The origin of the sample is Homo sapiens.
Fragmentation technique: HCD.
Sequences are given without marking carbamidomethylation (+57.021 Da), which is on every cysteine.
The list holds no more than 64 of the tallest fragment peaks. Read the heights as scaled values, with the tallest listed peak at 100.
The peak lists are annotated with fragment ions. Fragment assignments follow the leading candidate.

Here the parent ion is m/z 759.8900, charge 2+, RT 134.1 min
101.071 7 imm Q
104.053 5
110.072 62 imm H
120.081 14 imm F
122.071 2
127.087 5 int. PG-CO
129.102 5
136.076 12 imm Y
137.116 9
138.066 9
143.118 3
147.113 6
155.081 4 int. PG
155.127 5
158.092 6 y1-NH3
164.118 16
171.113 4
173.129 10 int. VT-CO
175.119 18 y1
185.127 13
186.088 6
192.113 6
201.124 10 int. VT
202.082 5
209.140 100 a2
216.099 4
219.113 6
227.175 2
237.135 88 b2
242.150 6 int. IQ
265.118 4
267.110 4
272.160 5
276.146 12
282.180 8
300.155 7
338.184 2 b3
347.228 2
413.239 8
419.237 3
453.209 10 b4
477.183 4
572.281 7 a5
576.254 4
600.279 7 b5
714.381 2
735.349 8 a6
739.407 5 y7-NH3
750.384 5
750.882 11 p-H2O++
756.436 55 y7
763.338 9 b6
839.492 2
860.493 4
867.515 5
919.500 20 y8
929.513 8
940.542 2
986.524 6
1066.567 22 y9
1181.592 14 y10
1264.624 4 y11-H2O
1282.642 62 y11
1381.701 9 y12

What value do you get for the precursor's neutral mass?
Take the m/z, subtract 1.00728, multiply what remains by 2, and you get 1517.765 Da.

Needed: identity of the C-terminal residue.
Arginine [R].

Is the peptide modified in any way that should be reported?
None to report.

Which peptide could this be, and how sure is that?
HVTDFYPGSIQVR, 0.99

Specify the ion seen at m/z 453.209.
Assignment for m/z 453.209: b4, i.e. the first 4 residues (HVTD), charge 1+.

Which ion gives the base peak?
That's a2 at m/z 209.140, in other words the first 2 residues (HV), charge 1+, minus CO.